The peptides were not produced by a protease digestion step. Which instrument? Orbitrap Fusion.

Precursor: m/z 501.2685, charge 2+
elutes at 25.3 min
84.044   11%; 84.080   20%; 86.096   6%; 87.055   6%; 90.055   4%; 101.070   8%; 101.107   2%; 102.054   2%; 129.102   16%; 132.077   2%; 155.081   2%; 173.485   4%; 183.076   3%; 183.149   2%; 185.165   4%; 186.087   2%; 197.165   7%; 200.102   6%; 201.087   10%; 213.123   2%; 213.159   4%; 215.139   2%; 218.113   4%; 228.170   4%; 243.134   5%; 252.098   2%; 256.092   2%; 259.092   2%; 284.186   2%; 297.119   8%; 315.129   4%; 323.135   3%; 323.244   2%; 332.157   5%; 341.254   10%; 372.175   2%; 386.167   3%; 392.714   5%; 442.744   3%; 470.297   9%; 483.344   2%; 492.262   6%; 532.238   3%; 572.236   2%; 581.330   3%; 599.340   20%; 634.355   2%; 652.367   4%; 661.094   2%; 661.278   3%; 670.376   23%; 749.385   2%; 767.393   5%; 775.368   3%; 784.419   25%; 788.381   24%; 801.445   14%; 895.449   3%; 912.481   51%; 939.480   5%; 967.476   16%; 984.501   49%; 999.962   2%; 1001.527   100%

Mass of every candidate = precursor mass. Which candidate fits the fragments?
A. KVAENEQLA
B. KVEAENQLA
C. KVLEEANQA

KVLEEANQA, choice C. Ion matches (b and y): 3 for A, 3 for B and 13 for C.

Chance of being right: 99%
Assignments:
- E-H2O immonium, 84.044
- K-NH3 immonium, 84.080
- L/I immonium, 86.096
- N immonium, 87.055
- y1, 90.055
- Q immonium, 101.070
- a1, 101.107
- E immonium, 102.054
- y2-H2O, 200.102
- y2-NH3, 201.087
- y2, 218.113
- b2, 228.170
- y3-NH3, 315.129
- b3-H2O, 323.244
- y3, 332.157
- b3, 341.254
- int(LEE), 372.175
- y4-NH3, 386.167
- b7++, 392.714
- b4, 470.297
- precursor-H2O++, 492.262
- y5, 532.238
- b5-H2O, 581.330
- b5, 599.340
- b6-H2O, 652.367
- y6, 661.278
- b6, 670.376
- b7-NH3, 767.393
- b7, 784.419
- b8-NH3, 895.449
- b8, 912.481
- precursor, 1001.527